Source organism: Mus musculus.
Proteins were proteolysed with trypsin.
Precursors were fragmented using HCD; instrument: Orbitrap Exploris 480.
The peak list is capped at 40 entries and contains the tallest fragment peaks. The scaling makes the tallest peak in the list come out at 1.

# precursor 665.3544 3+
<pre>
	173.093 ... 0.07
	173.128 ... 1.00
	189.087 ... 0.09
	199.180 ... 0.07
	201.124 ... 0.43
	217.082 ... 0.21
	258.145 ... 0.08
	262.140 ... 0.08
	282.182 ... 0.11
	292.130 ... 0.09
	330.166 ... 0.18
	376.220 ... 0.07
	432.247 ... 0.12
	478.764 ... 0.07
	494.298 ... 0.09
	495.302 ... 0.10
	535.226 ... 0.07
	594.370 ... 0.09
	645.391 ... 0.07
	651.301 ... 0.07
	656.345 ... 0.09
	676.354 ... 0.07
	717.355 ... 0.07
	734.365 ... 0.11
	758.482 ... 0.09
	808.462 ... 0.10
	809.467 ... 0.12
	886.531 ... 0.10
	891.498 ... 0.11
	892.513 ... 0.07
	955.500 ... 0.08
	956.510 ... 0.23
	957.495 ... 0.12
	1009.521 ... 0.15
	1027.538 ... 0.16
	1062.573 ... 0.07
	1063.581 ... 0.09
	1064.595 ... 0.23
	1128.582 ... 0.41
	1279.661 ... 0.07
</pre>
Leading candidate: ISVAGVTSGNVGYLAHAIHQ
Estimated confidence: 80%
Alternatives: something unlisted, 20%
Assignments:
y6: 676.354
y9: 1009.521
y12: 1279.661
y14(2+): 734.365
b2: 201.124
y6-NH3(2+): 330.166
b3-H2O: 282.182
a2: 173.128
internal SVA: 258.145